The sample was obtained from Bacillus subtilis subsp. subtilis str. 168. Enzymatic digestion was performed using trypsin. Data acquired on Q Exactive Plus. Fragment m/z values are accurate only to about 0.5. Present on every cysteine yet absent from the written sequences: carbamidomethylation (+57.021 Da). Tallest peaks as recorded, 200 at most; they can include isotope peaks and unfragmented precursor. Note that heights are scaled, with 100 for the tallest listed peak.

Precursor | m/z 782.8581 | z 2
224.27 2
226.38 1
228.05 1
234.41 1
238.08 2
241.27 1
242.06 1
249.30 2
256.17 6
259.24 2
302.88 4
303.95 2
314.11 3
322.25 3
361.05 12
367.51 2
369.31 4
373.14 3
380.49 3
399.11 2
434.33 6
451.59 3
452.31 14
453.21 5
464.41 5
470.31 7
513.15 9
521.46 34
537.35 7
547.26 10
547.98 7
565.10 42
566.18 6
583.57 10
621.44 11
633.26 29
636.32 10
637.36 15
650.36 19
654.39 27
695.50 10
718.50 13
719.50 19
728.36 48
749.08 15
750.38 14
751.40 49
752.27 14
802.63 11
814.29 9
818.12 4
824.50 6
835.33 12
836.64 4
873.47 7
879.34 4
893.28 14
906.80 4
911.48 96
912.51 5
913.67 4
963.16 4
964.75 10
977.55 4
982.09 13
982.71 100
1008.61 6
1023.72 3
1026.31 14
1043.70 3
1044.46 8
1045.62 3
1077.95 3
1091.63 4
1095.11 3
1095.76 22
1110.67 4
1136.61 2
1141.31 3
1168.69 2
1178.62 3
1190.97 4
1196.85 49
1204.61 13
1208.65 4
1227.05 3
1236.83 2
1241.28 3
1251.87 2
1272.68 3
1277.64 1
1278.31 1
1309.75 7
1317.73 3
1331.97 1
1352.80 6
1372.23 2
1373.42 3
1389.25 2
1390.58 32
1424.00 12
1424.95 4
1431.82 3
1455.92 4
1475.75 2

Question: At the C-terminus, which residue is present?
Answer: Arginine, symbol R.

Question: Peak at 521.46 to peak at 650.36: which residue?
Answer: That is a gap of 128.90, so it matches glutamate (E) (residue mass 129.04).

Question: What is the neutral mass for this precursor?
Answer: Taking the proton mass 1.00728 off the m/z and then multiplying by 2 gives 1563.702 Da.

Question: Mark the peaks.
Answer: 361.05 y3+ +GER, 521.46 y4+ +C, 650.36 y5+ +E, 751.40 y6+ +T, 911.48 y7+ +C, 982.71 y8+ +A, 1095.76 y9+ +L, 1196.85 y10+ +T, 1309.75 y11+ +I, 1424.00 y12+ +N, 256.17 b2+ +[Acetyl]-VN, 369.31 b3+ +I, 470.31 b4+ +T, 583.57 b5+ +L, 654.39 b6+ +A, 814.29 b7+ +C, 1044.46 b9+ +TE, 1204.61 b10+ +C, 1390.58 b12+ +GE, 633.26 y5-NH3+, 893.28 y7-H2O+, 1178.62 y10-H2O+, 452.31 b4-H2O+, 636.32 b6-H2O+, 637.36 b6-NH3+, 752.27 y6+ isotope, 912.51 y7+ isotope, 1045.62 b9+ isotope, 1424.95 y12+ isotope

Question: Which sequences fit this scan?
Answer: [Acetyl]-VNITLACTECGER
Posterior probability: 0.85
Competing matches: another sequence or form (0.15)

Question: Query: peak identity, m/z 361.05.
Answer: The annotation at m/z 361.05 is y3+, which stands for the last 3 residues (GER), charge 1+.

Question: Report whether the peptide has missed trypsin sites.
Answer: None present.

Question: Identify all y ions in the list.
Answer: y3, y4, y5, y6, y7, y8, y9, y10, y11 and y12.

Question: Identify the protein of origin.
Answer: Large ribosomal subunit protein bL33A (rpmGA, P56849), residues 3 to 15.